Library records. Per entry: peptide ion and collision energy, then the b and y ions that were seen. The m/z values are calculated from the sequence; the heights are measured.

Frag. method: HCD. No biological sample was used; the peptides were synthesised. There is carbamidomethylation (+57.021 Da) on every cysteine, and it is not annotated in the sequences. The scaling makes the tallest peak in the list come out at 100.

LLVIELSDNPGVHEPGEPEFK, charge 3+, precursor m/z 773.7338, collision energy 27
(147.113,3) = y1
(227.175,100) = b2
(294.181,12) = y2
(326.244,60) = b3
(402.200,1) = y7^2+
(423.224,1) = y3
(439.328,10) = b4
(520.277,21) = y4
(535.251,2) = y9^2+
(568.370,14) = b5
(613.296,1) = y11^2+
(649.319,1) = y5
(661.822,18) = y12^2+
(681.455,4) = b6
(706.341,1) = y6
(718.844,15) = y13^2+
(768.487,1) = b7
(776.357,15) = y14^2+
(803.393,25) = y7
(819.873,49) = y15^2+
(876.415,48) = y16^2+
(932.436,19) = y8
(940.937,65) = y17^2+
(997.479,52) = y18^2+
(1047.013,29) = y19^2+
(1069.495,8) = y9
(1103.555,2) = y20^2+
(1168.563,1) = y10
(1225.585,1) = y11
(1322.638,6) = y12
(1436.680,1) = y13
(1638.740,1) = y15

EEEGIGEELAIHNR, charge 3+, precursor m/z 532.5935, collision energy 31
(175.119,9) = y1
(213.614,1) = y3^2+
(259.092,10) = b2
(270.156,1) = y4^2+
(289.162,13) = y2
(305.675,5) = y5^2+
(362.217,9) = y6^2+
(426.221,38) = y3
(426.738,13) = y7^2+
(491.259,8) = y8^2+
(519.770,100) = y9^2+
(539.305,31) = y4
(576.312,10) = y10^2+
(604.823,21) = y11^2+
(610.342,48) = y5
(669.344,10) = y12^2+
(723.426,20) = y6
(852.469,17) = y7
(981.511,3) = y8
(1038.533,15) = y9

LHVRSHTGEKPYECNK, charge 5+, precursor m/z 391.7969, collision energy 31
(147.113,39) = y1
(244.142,18) = b6^3+
(251.150,67) = b2
(261.156,36) = y2
(277.824,12) = b7^3+
(365.709,37) = b6^2+
(405.676,75) = y6^2+
(421.186,69) = y3
(469.249,16) = b12^3+
(469.724,19) = y7^2+
(509.265,58) = b9^2+
(512.264,15) = b13^3+
(550.229,70) = y4
(562.756,55) = y9^2+
(568.942,17) = y14^3+
(613.280,18) = y10^2+
(713.292,54) = y5
(810.345,100) = y6

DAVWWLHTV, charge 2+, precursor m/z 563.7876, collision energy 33
(110.071,24) = imm. H
(187.071,100) = b2
(219.134,7) = y2
(286.140,24) = b3
(356.193,84) = y3
(421.221,5) = y6^2+
(469.277,25) = y4
(472.219,10) = b4
(655.356,41) = y5
(841.436,54) = y6
(940.504,7) = y7